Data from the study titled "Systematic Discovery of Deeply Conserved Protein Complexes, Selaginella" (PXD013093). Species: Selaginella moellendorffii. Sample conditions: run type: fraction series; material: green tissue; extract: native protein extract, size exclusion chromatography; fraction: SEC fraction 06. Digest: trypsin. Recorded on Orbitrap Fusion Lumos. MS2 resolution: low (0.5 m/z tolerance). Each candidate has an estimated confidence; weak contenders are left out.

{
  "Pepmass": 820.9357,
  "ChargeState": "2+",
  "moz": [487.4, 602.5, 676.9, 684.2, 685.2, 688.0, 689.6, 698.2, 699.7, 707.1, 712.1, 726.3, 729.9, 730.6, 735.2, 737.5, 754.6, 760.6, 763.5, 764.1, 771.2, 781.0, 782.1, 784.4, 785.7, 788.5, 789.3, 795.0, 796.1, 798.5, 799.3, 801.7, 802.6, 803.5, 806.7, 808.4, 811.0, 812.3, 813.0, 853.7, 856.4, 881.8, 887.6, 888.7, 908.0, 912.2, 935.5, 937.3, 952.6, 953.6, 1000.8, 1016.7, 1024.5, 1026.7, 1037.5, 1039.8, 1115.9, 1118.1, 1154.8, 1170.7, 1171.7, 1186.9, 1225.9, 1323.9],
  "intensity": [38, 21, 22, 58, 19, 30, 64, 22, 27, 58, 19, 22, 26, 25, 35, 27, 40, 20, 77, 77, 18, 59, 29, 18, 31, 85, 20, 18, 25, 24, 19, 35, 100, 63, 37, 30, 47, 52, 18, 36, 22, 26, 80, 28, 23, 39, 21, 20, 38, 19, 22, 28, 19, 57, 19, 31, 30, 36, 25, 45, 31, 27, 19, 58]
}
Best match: IQNVADIVVSDPSQR
Estimated probability: 99%
Elemental formula: C69H117N21O25
Precursor error: +2.4 ppm
Share of listed intensity explained: 29%
Bonds covered: 8 of 14
Source protein: ACT domain-containing protein (SELMODRAFT_267519, D8RKV2)
Position in protein: 47-61
Protein's organism: Selaginella moellendorffii
Measured neutral mass: 1639.857 Da
Residues whose order the peaks leave open: I1-V4, P12-R15
Fragment assignments:
- y4, 487.4
- y5, 602.5
- y6, 689.6
- b7-NH3, 737.5
- b7, 754.6
- y7, 788.5
- prec-H2O^2, 812.3
- b8, 853.7
- y8, 887.6
- y8 iso1, 888.7
- b9, 952.6
- b9 iso1, 953.6
- y9, 1000.8
- b10, 1039.8
- y10, 1115.9
- b11, 1154.8
- y11, 1186.9